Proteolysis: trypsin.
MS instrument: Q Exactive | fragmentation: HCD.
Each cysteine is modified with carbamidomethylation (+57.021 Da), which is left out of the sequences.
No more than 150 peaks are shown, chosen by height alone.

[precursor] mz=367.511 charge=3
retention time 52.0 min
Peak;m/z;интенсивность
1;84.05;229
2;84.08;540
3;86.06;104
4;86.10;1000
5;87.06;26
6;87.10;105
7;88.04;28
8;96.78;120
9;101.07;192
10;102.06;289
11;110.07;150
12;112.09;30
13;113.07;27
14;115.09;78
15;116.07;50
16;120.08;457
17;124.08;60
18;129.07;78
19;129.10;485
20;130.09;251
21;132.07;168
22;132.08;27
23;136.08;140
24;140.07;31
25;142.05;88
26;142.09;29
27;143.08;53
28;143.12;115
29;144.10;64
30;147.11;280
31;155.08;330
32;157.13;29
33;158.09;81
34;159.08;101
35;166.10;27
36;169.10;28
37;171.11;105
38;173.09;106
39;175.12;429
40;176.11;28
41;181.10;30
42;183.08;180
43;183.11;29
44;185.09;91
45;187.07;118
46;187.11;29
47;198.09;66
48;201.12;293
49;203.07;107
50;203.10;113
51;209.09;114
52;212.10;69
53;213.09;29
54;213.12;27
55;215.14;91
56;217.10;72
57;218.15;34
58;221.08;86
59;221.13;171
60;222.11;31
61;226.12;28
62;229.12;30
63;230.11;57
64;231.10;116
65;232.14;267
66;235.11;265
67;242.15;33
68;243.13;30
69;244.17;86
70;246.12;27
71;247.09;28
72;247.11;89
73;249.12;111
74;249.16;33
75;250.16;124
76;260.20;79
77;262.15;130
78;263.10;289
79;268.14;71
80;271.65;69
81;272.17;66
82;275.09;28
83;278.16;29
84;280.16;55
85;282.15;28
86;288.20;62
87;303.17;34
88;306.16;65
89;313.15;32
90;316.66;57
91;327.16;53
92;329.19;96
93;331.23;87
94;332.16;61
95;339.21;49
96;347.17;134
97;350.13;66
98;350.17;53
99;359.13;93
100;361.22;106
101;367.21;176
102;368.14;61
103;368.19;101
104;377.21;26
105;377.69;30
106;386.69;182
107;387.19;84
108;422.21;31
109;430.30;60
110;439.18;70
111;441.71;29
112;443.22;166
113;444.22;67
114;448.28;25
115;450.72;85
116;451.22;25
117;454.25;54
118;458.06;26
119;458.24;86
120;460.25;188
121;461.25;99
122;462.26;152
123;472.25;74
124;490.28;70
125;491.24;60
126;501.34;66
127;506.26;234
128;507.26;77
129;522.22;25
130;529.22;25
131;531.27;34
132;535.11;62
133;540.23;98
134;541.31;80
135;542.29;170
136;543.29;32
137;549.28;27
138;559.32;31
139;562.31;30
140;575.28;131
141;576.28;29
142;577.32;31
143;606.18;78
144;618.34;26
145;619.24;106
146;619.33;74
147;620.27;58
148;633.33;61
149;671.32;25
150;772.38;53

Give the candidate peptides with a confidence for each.
* EAGATEVHMR	0.99

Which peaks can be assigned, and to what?
175.12 y1, 102.06 a1, 84.05 immonium E-H2O, 386.69 y6++, 183.08 b2-H2O, 542.29 y4, 443.22 y3, 110.07 immonium H, 173.09 a2, 450.72 y8++, 387.19 y6++ iso1, 158.09 y1-NH3, 271.65 y4++, 444.22 y3 iso1, 306.16 y2, 230.11 a3, 772.38 y6, 327.16 y5-H2O++, 543.29 y4 iso1, 422.21 y7++, 222.11 y3++, 112.09 immonium R-NH3, 377.69 y6-H2O++, 441.71 y8-H2O++, 451.22 y8++ iso1, 671.32 y5

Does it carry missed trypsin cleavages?
Missed cleavages: none.

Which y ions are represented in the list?
y1, y2, y3, y4, y5, y6, y7 and y8.

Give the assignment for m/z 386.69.
m/z 386.69 represents y6++, namely the last 6 residues (TEVHMR), charge 2+.